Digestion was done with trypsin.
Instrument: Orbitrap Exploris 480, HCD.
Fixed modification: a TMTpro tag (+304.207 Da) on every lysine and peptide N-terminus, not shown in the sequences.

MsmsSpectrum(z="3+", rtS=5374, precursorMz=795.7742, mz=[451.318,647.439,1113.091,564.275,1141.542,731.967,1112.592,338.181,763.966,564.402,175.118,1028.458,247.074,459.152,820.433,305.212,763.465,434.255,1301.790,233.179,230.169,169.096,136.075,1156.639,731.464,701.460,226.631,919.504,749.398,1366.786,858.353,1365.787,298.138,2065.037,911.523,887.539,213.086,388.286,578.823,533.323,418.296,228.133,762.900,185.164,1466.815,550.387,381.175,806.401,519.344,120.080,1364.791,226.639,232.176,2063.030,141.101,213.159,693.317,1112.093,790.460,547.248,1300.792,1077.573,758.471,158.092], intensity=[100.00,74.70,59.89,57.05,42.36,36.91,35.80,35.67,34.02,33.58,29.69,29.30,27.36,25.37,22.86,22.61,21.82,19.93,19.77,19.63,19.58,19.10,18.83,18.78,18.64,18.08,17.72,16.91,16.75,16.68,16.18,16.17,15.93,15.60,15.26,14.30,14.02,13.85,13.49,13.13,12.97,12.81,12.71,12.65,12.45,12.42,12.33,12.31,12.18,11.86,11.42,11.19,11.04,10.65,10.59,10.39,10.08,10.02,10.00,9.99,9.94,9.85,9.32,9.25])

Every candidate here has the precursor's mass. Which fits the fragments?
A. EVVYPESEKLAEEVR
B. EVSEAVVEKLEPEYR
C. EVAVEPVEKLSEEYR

B
How many b and y ions match? 4 for A, 13 for B and 4 for C.

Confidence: 99%
Peak annotations:
136.075 imm(Y)
158.092 y1-NH3
175.118 y1
305.212 whole tag
338.181 y2
434.255 b1
533.323 b2
547.248 y4-NH3
564.275 y4
693.317 y5
749.398 b4
790.460 b9²⁺
806.401 y6
820.433 b5
911.523 b11²⁺
919.504 b6
1466.815 y9